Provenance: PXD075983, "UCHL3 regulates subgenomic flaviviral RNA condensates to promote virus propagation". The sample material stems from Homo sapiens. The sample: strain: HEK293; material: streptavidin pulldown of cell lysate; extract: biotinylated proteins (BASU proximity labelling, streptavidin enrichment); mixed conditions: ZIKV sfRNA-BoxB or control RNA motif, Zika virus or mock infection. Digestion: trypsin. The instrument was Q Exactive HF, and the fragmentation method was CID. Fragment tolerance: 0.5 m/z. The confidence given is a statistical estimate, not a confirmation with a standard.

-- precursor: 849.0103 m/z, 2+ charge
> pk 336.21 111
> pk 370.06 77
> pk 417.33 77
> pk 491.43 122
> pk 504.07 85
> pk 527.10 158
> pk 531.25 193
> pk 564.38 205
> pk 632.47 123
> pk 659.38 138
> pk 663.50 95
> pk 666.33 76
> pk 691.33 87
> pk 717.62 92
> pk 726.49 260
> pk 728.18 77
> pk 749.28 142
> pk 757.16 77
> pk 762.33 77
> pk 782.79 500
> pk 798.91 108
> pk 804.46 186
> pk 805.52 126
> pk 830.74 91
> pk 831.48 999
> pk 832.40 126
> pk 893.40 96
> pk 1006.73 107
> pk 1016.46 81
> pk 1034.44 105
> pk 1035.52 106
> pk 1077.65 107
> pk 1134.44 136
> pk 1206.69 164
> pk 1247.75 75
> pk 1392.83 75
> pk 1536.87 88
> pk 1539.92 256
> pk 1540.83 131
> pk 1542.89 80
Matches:
1) [+304.2071]-WEALTEVLK[+304.2071] (prob. 99%)
Modifications: a TMTpro tag on the N-terminus and a TMTpro tag on K9 | Theoretical neutral mass: 1696.0057 Da | Error: +0.2 ppm | Matched intensity: 24% | Bond coverage: 6 of 8 | From protein: DNA repair endonuclease XPF (ERCC4, Q92889) | Residues: 381-389 | Observed mass: 1696.006 Da
Ion assignments: y(2) 564.38, y(3) 663.50, y(5) 893.40, y(6) 1006.73, y(6)²⁺ 504.07, y(7) 1077.65, y(8) 1206.69, b(1) 491.43, b(3) 691.33, b(4) 804.46, b(6) 1034.44, b(6)-H2O 1016.46